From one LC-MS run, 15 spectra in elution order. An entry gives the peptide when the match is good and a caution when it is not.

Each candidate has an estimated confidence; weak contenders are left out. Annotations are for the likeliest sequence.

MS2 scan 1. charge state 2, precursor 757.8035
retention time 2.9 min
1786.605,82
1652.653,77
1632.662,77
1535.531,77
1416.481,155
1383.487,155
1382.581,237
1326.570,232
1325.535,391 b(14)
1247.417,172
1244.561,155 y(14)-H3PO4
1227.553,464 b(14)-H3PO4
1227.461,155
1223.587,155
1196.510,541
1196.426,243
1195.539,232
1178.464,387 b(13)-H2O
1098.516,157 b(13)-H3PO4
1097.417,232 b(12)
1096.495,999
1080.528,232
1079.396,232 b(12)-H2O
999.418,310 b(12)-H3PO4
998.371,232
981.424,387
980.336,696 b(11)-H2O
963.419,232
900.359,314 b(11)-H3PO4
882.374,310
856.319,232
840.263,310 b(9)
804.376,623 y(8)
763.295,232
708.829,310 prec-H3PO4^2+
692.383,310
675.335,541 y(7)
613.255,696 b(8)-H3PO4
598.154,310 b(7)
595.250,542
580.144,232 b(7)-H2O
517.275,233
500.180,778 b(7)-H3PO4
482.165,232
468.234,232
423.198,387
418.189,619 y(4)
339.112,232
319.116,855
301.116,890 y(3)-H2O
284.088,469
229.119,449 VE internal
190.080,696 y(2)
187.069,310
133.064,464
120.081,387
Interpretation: DGGGS[Phospho]GSIEGTVVEGN
Probability correct: 85%
Alternative assignments: DGGGSGS[Phospho]IEGTVVEGN (15%)

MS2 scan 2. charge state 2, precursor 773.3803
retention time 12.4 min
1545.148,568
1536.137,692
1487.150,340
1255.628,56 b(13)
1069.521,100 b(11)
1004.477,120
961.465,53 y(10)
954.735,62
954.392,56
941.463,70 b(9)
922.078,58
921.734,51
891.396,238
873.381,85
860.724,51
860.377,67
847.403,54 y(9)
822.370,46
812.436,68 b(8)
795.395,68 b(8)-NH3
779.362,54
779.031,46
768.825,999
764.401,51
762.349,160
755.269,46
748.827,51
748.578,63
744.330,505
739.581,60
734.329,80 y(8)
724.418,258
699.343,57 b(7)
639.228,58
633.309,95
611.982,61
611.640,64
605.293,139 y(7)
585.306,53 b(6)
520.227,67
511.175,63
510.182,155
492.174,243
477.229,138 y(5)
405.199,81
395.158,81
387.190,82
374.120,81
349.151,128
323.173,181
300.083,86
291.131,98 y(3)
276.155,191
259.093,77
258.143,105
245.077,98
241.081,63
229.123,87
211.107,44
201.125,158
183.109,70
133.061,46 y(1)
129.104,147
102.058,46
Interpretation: ANLTNANLEGASVTGN
Probability correct: 80%

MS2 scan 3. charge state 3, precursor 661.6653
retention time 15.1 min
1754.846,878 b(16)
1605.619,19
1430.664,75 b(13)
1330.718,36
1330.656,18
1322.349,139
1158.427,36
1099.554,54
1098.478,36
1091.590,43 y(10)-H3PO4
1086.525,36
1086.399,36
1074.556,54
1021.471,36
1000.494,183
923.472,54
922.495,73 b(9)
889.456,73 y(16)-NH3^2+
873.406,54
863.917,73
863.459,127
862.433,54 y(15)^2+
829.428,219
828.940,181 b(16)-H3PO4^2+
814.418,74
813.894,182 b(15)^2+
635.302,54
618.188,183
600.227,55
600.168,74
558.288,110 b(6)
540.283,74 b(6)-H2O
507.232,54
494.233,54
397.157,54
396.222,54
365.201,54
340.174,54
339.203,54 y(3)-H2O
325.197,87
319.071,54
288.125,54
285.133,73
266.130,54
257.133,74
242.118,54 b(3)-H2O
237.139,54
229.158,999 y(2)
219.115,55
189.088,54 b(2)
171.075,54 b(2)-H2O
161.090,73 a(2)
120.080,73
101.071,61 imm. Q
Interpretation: TSAGQLVHQNS[Phospho]RAPVQPL
Probability correct: 90%

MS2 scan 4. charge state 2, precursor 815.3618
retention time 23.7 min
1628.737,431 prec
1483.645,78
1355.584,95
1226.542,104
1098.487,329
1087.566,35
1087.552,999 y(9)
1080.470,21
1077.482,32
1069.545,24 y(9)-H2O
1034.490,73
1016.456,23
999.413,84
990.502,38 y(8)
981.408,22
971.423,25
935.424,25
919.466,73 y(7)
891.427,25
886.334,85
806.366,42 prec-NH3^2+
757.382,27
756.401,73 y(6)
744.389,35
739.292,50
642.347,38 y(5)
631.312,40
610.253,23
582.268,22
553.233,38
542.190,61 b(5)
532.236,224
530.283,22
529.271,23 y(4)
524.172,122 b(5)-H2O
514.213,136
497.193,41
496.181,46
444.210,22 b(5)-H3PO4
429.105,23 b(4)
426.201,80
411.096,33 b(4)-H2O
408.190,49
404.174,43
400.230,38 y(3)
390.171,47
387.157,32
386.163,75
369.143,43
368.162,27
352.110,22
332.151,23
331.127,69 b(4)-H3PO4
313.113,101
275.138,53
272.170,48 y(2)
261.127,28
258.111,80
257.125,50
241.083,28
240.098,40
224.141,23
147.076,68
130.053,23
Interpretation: S[Phospho]SSSIPAYNLEQPR picked at isotope +1
Probability correct: 45%
Alternative assignments: SS[Phospho]SSIPAYNLEQPR picked at isotope +1 (20%); SSS[Phospho]SIPAYNLEQPR picked at isotope +1 (15%); SSSS[Phospho]IPAYNLEQPR picked at isotope +1 (10%)

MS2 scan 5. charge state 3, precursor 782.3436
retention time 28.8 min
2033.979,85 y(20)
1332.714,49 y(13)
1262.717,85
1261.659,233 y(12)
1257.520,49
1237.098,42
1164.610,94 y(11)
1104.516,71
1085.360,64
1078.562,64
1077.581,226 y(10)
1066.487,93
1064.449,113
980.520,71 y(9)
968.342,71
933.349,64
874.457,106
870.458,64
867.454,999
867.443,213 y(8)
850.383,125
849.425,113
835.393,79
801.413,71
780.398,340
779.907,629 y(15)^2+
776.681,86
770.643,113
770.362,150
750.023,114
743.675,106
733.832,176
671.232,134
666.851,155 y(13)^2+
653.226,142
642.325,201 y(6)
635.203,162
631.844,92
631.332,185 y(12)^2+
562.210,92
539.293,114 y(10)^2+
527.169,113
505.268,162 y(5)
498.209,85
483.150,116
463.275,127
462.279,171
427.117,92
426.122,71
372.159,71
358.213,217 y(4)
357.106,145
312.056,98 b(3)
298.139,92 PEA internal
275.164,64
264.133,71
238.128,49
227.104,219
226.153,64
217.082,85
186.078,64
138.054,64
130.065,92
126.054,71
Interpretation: GSS[Phospho]GDDSTPEAPSPIPQHFGPGK
Probability correct: 30%
Alternative assignments: GS[Phospho]SGDDSTPEAPSPIPQHFGPGK (30%); GSSGDDST[Phospho]PEAPSPIPQHFGPGK (25%); GSSGDDS[Phospho]TPEAPSPIPQHFGPGK (15%)

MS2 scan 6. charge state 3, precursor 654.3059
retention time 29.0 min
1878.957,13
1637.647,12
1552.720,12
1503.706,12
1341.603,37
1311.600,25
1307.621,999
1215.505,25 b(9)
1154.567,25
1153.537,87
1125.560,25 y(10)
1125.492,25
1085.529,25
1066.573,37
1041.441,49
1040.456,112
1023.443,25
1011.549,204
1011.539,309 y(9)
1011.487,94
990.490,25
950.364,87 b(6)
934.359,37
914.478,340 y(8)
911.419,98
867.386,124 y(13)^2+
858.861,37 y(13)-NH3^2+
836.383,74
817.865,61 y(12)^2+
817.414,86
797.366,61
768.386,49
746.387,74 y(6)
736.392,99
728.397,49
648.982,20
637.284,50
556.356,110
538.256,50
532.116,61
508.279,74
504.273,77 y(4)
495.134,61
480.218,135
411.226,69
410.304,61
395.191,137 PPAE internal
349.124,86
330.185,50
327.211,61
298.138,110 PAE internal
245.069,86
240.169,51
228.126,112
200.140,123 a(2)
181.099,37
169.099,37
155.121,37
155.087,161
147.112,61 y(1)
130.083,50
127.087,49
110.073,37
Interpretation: NLVC[Glutathione]TNPPAELVEEK
Probability correct: 85%

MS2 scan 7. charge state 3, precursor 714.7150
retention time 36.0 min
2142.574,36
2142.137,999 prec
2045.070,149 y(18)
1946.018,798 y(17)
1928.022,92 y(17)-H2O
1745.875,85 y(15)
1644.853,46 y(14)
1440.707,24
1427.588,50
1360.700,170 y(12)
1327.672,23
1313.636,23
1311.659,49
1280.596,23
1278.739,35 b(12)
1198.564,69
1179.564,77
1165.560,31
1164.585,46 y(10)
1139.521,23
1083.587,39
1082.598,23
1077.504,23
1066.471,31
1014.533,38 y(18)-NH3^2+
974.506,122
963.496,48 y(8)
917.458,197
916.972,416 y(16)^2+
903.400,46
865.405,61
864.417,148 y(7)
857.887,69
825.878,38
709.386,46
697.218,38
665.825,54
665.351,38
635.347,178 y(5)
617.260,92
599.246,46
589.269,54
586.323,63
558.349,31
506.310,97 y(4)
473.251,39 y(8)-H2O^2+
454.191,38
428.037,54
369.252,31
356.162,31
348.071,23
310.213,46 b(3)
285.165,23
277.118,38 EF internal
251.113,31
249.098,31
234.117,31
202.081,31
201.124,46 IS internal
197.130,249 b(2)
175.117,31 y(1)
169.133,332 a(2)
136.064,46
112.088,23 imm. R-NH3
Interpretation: PVISTQRPVSNVNDEFLAR
Probability correct: 99%

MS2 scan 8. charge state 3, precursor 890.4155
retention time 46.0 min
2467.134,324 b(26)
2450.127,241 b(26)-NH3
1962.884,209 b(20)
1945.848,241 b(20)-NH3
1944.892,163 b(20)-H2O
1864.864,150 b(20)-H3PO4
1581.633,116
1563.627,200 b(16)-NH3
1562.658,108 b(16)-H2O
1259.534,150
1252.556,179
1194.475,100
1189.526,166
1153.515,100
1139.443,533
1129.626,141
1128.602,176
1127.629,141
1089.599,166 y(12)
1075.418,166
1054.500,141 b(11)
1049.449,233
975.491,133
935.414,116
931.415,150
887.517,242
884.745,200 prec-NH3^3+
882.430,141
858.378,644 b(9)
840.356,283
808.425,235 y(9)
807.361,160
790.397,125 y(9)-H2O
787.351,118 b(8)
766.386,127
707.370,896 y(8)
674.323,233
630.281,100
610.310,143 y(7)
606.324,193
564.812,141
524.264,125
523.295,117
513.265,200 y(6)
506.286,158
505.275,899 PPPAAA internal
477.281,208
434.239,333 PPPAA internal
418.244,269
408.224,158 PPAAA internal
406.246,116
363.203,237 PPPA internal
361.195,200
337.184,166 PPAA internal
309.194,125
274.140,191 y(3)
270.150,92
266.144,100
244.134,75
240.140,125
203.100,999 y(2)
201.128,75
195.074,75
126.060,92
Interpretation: VETGPTSDAPVSASNS[Phospho]PLATPPPAAAPS
Probability correct: 50%
Alternative assignments: VETGPTSDAPVSAS[Phospho]NSPLATPPPAAAPS (25%); VETGPTSDAPVS[Phospho]ASNSPLATPPPAAAPS (15%)

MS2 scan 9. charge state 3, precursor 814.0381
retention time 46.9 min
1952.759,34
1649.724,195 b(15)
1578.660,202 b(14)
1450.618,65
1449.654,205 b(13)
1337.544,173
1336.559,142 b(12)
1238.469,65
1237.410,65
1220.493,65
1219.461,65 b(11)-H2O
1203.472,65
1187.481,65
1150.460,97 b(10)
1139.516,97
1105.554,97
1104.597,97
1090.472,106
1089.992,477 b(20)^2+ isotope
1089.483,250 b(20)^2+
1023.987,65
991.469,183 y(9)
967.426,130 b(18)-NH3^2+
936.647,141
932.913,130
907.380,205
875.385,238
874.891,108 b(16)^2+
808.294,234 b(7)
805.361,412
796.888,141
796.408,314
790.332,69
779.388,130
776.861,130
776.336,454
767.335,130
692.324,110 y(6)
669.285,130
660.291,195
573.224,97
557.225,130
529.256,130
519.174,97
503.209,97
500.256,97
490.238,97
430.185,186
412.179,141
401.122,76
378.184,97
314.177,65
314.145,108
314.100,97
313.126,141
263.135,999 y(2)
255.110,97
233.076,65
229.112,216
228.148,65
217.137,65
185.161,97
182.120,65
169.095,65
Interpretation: GHSYSEM[Oxidation]VNESVIEAVDSLNPF
Probability correct: 85%

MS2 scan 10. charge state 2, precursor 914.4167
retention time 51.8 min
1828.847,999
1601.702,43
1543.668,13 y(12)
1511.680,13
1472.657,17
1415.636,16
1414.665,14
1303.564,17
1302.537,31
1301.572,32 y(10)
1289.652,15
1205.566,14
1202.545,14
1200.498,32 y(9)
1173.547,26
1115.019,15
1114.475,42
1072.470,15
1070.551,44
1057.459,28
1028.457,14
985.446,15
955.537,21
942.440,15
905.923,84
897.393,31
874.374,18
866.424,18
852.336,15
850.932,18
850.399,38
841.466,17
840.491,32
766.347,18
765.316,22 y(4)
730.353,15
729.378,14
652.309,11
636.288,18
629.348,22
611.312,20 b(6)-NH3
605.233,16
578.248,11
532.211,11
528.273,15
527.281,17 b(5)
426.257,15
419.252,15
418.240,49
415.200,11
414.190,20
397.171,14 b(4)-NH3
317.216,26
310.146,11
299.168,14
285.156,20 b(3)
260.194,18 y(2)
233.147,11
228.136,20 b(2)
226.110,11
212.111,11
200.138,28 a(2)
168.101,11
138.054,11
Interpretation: NIGEITSGGFSPC[Glutathione]LK
Probability correct: 25%

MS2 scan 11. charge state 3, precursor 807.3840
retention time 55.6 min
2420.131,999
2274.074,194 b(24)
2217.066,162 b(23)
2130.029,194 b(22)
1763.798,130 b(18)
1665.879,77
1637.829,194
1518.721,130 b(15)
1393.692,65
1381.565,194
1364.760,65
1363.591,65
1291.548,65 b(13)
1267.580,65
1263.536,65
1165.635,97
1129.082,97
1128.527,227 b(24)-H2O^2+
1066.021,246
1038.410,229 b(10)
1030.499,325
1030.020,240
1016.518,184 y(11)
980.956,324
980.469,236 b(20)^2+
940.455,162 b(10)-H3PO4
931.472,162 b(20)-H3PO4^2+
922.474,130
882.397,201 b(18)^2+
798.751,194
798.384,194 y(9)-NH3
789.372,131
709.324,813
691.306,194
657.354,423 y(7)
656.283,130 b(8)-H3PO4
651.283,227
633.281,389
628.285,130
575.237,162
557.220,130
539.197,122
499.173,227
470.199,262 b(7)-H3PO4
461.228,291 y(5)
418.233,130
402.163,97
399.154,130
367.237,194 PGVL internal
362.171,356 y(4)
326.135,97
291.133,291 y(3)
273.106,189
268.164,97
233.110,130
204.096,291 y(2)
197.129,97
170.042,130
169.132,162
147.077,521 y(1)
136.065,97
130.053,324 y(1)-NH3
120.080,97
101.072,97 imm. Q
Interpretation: S[Phospho]GSGGAAWQRPGVLNSSAPVVASGQ
Probability correct: 55%
Alternative assignments: SGS[Phospho]GGAAWQRPGVLNSSAPVVASGQ (35%)

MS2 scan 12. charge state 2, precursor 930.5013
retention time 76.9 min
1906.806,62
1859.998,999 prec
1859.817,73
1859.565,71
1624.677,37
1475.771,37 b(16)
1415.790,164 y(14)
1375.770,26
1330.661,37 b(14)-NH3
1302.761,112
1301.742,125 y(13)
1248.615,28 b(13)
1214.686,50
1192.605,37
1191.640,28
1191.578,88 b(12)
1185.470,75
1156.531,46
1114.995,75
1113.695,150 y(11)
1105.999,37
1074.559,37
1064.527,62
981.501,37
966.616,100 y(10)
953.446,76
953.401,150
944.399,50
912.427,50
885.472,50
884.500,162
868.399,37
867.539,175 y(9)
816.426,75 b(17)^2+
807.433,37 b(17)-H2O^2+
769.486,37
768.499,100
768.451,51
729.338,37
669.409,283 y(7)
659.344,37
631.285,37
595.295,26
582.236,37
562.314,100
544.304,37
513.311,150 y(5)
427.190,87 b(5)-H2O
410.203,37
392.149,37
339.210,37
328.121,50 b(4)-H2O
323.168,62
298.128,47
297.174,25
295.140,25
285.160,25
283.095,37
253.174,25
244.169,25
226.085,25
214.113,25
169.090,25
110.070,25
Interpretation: NGSSVNSTFVVVGVGARPL
Probability correct: 99%

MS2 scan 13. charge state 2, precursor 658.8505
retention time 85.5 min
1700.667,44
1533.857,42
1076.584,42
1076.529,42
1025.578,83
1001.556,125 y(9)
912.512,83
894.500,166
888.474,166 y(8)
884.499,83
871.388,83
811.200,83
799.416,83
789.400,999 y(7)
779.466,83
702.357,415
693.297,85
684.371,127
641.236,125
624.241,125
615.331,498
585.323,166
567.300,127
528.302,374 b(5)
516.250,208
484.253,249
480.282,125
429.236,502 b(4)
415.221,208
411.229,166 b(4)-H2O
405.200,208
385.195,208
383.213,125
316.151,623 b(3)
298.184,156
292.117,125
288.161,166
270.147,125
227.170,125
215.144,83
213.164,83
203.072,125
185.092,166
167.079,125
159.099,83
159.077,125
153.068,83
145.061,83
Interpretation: DLSIVPLTSEDK
Probability correct: 55%

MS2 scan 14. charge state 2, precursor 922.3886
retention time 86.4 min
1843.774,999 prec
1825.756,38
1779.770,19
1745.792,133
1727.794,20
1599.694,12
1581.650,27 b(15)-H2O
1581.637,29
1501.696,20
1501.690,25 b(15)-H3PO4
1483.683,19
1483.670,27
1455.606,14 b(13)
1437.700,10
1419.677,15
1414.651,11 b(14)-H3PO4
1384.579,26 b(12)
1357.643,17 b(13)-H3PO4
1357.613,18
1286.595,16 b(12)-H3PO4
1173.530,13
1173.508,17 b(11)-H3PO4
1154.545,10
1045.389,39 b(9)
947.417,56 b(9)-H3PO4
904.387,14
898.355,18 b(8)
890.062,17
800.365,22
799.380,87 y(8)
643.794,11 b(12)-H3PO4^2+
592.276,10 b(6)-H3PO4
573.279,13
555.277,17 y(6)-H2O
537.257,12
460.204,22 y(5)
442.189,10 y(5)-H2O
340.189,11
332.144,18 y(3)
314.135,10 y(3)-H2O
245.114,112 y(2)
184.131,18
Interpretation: TVS[Phospho]HGQHAM[Oxidation]PELAGSPE
Probability correct: 65%
Alternative assignments: T[Phospho]VSHGQHAM[Oxidation]PELAGSPE (30%)

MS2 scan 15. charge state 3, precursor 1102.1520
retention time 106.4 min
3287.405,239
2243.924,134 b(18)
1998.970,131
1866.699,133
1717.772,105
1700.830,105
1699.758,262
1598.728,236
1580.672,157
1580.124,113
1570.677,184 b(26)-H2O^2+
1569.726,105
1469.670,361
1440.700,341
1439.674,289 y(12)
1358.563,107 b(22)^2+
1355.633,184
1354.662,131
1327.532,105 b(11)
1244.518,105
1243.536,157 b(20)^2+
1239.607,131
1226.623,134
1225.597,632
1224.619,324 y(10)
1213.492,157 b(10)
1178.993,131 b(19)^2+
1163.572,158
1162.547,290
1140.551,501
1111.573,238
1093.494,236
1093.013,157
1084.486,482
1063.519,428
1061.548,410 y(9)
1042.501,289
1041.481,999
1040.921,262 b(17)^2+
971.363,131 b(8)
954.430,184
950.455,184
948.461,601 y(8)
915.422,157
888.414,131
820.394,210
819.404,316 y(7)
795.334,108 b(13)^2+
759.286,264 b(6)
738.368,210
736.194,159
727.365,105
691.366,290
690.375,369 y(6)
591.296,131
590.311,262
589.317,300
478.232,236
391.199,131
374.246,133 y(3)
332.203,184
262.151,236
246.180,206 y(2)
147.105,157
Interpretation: DNDEERPDLQ[Deamidated]NFDFESQYLEETSQQVK
Probability correct: 90%

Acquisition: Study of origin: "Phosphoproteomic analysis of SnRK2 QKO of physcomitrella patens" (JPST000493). The study looks for phosphoproteins that act downstream of SnRK2 protein kinases in abscisic acid (ABA) signalling in the moss Physcomitrella patens. Phosphoproteomes of a SnRK2 quadruple knockout mutant were measured by label-free LC-MS/MS, presumably alongside wild type. The sample: organism: Physcomitrella patens. Enzyme used for proteolysis: trypsin. The mass spectrometer used for acquisition was TripleTOF 5600.